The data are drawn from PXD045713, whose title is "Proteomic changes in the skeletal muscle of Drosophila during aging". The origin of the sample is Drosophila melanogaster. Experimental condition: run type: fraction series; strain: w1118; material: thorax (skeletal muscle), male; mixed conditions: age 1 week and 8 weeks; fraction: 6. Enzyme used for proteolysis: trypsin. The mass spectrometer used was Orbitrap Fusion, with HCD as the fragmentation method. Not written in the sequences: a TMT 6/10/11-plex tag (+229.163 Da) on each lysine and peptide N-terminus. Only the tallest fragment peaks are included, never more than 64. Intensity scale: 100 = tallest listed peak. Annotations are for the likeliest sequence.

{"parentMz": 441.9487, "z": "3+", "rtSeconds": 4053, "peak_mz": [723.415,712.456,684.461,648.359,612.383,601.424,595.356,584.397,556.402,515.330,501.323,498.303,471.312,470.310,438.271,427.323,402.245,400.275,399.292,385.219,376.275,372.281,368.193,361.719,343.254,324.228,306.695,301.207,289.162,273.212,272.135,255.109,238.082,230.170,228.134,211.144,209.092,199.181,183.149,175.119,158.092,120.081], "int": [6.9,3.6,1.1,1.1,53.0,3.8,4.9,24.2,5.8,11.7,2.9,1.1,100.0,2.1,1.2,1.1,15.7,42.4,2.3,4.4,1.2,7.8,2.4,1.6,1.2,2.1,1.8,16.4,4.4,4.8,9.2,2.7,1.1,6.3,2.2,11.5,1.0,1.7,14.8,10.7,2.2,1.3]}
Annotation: 158.092 [y1-NH3], 175.119 [y1], 183.149 [internal PI-CO], 211.144 [internal PI], 228.134 [internal IN], 230.170 [tag ion], 272.135 [y2-NH3], 273.212 [a1], 289.162 [y2], 301.207 [b1], 306.695 [y5++], 324.228 [internal PII], 372.281 [a2], 385.219 [y3-NH3], 400.275 [b2], 402.245 [y3], 438.271 [internal PIIN], 471.312 [b3], 498.303 [y4-NH3], 515.330 [y4], 556.402 [a4], 584.397 [b4], 595.356 [y5-NH3], 612.383 [y5], 684.461 [a5], 712.456 [b5], 723.415 [y6-NH3]
Best hit: AVALQPIINR
Confidence in the match: 0.99
Modifications: only the fixed ones
Monoisotopic mass: 1322.8237 Da
Intensity explained: 93%
Precursor neutral mass: 1322.824 Da
Order not fixed by the main ion series: none